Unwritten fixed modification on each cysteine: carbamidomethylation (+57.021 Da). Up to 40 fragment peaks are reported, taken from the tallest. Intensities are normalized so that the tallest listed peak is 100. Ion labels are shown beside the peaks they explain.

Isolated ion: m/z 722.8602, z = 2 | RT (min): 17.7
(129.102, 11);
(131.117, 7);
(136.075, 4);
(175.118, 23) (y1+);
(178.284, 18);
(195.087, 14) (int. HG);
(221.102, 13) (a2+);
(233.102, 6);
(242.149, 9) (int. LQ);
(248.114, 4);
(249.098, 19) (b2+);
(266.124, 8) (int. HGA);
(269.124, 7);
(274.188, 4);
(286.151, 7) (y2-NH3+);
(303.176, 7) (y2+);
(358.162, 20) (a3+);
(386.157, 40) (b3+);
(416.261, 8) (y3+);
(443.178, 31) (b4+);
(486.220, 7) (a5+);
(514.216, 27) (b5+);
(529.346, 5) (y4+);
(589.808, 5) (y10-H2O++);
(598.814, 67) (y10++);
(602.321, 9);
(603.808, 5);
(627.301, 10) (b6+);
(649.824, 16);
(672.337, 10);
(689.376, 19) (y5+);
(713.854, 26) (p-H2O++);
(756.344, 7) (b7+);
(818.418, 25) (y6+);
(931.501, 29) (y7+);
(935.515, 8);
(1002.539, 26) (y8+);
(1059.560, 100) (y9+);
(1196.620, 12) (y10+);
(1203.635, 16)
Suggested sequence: (-17.03)-QHHGALECLLQR
Estimated confidence: 0.99
Could also be: n/a
Modified residues: cyclisation to pyroglutamate on the N-terminus
Formula: C61H97N21O18S
Explained intensity: 82%
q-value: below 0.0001
Taxon: Mus musculus
Order not shown by the fragments: Q1-H2

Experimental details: Taxonomy: Mus musculus. Sample details: material: chromatoid body from testis; genotype: control (Smg6 floxed, Ngn3-Cre negative); extract: DDX4 immunoprecipitation (chromatoid body isolation). Protein cleavage by trypsin. Instrument: LTQ Orbitrap Elite (fragmentation by HCD).